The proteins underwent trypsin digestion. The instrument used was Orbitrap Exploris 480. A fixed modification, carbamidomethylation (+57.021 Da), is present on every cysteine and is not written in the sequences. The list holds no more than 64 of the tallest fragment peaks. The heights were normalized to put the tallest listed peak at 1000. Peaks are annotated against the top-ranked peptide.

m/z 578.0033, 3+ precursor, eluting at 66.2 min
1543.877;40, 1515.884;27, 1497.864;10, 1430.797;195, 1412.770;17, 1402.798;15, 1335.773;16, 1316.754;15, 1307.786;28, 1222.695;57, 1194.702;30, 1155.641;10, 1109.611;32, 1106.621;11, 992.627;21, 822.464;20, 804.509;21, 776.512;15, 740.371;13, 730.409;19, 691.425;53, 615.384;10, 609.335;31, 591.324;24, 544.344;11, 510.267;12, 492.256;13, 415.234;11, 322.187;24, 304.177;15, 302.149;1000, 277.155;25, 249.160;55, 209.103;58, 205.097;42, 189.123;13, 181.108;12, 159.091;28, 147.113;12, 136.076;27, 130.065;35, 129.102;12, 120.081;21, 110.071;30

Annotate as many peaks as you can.
* 189.12 = y2+ +VA
* 992.63 = y9+
* 209.10 = b2+ +HA
* 322.19 = b3+ +I
* 510.27 = b5+ +ST
* 609.34 = b6+ +V
* 740.37 = b7+ +M
* 1106.62 = b10+ +PLR
* 1316.75 = b12+ +PI
* 1430.80 = b13+ +N
* 1543.88 = b14+ +L
* 304.18 = b3-H2O+
* 492.26 = b5-H2O+
* 591.32 = b6-H2O+
* 181.11 = a2+
* 1402.80 = a13+
* 1515.88 = a14+
* 691.43 = PLRPIN internal
* 110.07 = imm H

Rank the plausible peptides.
* HAISTVMPLRPINLVA (prob. 99%)

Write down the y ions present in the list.
y2 and y9.

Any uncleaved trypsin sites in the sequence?
Missed sites: 0.

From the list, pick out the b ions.
b2, b3, b5, b6, b7, b10, b12, b13 and b14.

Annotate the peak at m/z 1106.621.
You are looking at b10+ at m/z 1106.621, which corresponds to the first 10 residues (HAISTVMPLR), charge 1+.